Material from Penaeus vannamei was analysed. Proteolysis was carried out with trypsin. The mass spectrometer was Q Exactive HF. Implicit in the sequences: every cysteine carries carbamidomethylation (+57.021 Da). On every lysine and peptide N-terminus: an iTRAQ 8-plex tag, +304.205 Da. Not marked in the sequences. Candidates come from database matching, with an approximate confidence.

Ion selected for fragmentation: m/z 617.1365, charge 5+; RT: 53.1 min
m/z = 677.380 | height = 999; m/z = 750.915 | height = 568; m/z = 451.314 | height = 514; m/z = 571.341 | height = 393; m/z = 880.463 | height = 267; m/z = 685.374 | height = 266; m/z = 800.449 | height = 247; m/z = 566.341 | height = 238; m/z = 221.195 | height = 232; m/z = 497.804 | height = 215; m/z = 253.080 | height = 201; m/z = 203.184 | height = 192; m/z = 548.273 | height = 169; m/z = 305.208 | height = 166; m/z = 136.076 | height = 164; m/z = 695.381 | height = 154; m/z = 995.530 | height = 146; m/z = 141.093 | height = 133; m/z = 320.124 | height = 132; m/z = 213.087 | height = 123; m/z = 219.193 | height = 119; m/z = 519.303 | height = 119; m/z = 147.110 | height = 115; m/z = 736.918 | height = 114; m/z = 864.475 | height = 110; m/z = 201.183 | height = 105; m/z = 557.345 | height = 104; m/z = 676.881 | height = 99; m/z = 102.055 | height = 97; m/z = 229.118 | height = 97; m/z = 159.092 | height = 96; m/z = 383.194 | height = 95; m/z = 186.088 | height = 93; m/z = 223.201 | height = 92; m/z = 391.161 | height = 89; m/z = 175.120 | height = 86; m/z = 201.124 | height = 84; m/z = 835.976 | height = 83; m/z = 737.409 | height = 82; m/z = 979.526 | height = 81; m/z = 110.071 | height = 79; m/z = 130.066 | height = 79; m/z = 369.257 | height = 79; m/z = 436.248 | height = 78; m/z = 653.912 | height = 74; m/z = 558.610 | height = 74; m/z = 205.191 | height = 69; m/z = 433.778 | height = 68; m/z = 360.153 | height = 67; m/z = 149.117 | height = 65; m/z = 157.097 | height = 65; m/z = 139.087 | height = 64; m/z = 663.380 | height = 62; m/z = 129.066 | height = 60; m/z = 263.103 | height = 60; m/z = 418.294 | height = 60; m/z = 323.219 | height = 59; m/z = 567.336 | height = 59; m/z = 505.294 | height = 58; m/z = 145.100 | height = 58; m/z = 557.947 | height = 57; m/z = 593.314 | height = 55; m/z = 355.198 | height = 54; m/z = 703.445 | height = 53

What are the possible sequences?
KEQFPDFVAGFDLVGQEDK
Probability: 99%

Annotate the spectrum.
b6++ 677.380 | b7++ 750.915 | y1+ 451.314 | b4++ 571.341 | y5+ 880.463 | b8++ 800.449 | y2+ 566.341 | b3++ 497.804 | tag ion 305.208 | y3+ 695.381 | b12++ 995.530 | internal GFD 320.124 | internal PD 213.087 | b10++ 864.475 | E immonium 102.055 | internal DL 229.118 | internal GQ 186.088 | internal AGFD 391.161 | internal DL-CO 201.124 | y6+ 979.526 | b1++ 369.257 | b2++ 433.778 | internal FPD 360.153 | internal VG 157.097 | internal AG 129.066 | internal DF 263.103

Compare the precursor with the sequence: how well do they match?
Against the calculated m/z of 617.1390, the error is -4.1 ppm.

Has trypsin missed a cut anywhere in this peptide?
Missed after K1; count 1.